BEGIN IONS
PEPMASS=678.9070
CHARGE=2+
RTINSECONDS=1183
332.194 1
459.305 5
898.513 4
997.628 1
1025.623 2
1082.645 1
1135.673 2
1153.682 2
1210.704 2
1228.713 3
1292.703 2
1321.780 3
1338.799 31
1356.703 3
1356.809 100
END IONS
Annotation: [(332.194, "y4"), (1228.713, "y13"), (1025.623, "b10"), (1082.645, "b11"), (1153.682, "b12"), (1210.704, "b13"), (898.513, "y10-H2O"), (1135.673, "b12-H2O"), (997.628, "a10"), (1356.809, "precursor")]
Potential peptides:
- KVRGTAKANVGAGK	90%
Modifications: none
Elemental formula: C57H105N21O17
Error: -0.2 ppm
Bond coverage: 5 of 13
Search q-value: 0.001
From protein: Small ribosomal subunit protein eS24 (RPS24, P62847)
Protein positions: 116-129
Taxon: Homo sapiens
Precursor neutral mass: 1355.799 Da
Residues whose order the peaks leave open: V2-V10

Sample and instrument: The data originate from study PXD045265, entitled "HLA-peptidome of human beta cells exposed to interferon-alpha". The origin of the sample is Homo sapiens. HLA-I immunoprecipitation with W6/32 antibody, peptides eluted in 10% acetic acid, fractionated by RP-HPLC (odd/even pools), analysed on Ultimate 3000 RSLCnano with Fusion Lumos, C18 column, DDA, label-free. The sample: strain: ECN90 beta-cell line; material: pancreatic beta cells; treatment: interferon-alpha; fraction: odd HPLC fractions pool. The workflow contained no protease digestion step.